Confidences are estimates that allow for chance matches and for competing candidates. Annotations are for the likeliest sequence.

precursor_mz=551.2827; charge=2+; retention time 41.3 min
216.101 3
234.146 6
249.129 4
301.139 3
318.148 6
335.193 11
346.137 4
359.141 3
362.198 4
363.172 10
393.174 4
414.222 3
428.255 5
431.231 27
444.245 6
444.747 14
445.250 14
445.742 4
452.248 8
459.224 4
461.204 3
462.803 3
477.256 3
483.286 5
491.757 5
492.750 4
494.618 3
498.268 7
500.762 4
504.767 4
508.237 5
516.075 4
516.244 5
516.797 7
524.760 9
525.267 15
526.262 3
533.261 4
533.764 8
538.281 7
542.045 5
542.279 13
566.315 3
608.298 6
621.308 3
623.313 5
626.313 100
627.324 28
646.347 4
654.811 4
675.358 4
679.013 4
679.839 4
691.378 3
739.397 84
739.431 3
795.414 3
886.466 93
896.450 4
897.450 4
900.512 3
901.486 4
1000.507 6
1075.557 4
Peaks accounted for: 234.146 is y2+, 335.193 is y3+, 525.267 is y4+, 626.313 is y5+, 739.397 is y6+, 886.466 is y7+, 1000.507 is y8+, 500.762 is y8++, 216.101 is b2+, 363.172 is b3+, 508.237 is y4-NH3+, 608.298 is y5-H2O+, 491.757 is y8-H2O++, 346.137 is b3-NH3+, 459.224 is b4-NH3+, 542.279 is prec-H2O++
Rank 1: TNFLTW(kyn)TSK
Confidence in the match: 0.90
Error: +0.6 ppm | Intensity explained: 57% | Cleavages seen: 7 of 8 | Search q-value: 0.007 | Order not fixed by the main ion series: S8-K9

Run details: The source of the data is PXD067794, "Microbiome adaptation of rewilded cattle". Sample from Bos taurus. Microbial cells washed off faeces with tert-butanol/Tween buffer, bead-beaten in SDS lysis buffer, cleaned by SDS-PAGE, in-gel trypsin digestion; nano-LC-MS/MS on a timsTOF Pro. Experimental condition: material: feces; setting: rewilded free-ranging herd, forest and coastal foraging; extract: microbial cell protein, in-gel tryptic digest. The enzyme used for digestion was trypsin. Measured on timsTOF Pro.